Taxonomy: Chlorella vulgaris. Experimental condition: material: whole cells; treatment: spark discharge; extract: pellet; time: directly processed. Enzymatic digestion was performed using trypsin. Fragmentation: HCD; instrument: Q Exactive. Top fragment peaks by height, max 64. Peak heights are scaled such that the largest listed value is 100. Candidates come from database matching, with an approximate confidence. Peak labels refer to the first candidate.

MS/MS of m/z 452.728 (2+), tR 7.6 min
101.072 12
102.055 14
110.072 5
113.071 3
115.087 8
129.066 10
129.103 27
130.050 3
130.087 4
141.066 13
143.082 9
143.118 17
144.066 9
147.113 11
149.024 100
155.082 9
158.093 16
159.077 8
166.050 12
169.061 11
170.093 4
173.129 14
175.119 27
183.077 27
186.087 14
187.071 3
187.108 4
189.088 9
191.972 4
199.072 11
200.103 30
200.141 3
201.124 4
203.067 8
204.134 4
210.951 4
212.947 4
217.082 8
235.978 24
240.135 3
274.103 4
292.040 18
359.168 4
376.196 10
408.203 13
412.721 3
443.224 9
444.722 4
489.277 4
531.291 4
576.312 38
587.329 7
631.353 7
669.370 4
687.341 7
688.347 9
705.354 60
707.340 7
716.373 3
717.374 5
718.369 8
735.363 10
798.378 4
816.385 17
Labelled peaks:
Imm-Q 101.072
Imm-E 102.055
y1-NH3 158.093
y1 175.119
b2-NH3 183.077
b2 200.103
y3-NH3 359.168
y3 376.196
y7-H2O++ 408.203
y4 489.277
y5 576.312
y6-H2O 687.341
y6 705.354
y7-NH3 816.385
Hits:
#1 AQESINSR (confidence 0.99)
Backbone bonds with an ion: 5 of 7
Protein: Ribosomal protein eL8/eL30/eS12/Gadd45 domain-containing protein (D9Q98_002565, A0A9D4TTZ5)
Position in protein: 10-17
Taxon: Chlorella vulgaris
Observed mass: 903.441 Da
Order not fixed by the main ion series: A1-Q2, N6-S7